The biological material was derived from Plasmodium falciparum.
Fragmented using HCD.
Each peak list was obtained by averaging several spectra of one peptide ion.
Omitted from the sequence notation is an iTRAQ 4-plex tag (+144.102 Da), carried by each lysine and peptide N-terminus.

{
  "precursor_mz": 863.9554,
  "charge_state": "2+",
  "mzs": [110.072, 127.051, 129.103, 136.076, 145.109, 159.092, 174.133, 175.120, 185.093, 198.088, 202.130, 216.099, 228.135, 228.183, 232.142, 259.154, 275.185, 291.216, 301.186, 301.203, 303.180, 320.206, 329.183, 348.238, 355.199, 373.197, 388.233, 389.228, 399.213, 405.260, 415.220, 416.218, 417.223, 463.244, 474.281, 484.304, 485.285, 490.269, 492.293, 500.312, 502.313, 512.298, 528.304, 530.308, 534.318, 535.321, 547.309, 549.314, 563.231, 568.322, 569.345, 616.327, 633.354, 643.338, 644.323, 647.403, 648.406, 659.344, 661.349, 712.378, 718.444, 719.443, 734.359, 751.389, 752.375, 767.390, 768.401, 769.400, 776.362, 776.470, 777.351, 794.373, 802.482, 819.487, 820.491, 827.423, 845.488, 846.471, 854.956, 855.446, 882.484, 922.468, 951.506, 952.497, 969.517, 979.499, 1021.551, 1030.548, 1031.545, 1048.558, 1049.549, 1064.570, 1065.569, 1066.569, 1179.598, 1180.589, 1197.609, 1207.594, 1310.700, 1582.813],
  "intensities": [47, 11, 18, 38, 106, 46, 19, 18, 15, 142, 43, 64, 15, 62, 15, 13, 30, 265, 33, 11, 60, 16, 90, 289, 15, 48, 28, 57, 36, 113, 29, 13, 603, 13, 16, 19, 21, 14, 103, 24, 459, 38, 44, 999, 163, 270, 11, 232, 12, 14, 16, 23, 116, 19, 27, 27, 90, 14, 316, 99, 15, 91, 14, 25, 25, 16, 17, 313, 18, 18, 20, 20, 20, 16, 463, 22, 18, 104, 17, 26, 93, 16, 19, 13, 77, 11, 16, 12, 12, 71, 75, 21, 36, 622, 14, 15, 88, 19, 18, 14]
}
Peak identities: 291.22: y1 +K, 405.26: y2 +N, 492.29: y3 +S, 549.31: y4 +G, 712.38: y5 +Y, 769.40: y6 +G, 882.48: y7 +I, 969.52: y8 +S, 1066.57: y9 +P, 1197.61: y10 +M, 1310.70: y11 +L, 202.13: b1 +G, 303.18: b2 +T, 417.22: b3 +N, 530.31: b4 +L, 661.35: b5 +M, 388.23: y2-NH3, 474.28: y3-H2O, 751.39: y6-H2O, 752.38: y6-NH3, 951.51: y8-H2O, 952.50: y8-NH3, 1048.56: y9-H2O, 1049.55: y9-NH3, 1179.60: y10-H2O, 1180.59: y10-NH3, 399.21: b3-H2O, 512.30: b4-H2O, 643.34: b5-H2O, 644.32: b5-NH3, 827.42: b7-H2O, 275.19: a2, 389.23: a3, 502.31: a4, 633.35: a5, 854.96: parent-H2O++, 855.45: parent-NH3++, 185.09: PS internal, 198.09: TN-H2O internal, 216.10: TN internal, 228.14: NL internal, 329.18: TNL internal, 355.20: PSIG internal, 136.08: immonium Y, 145.11: intact tag
Sequences that fit:
1) GTNLMPSIGYGSNK [very high]
Mods: only the fixed ones
Formula: C69[13C]6H123N19[15N]2O23S
Bonds covered: 13 of 13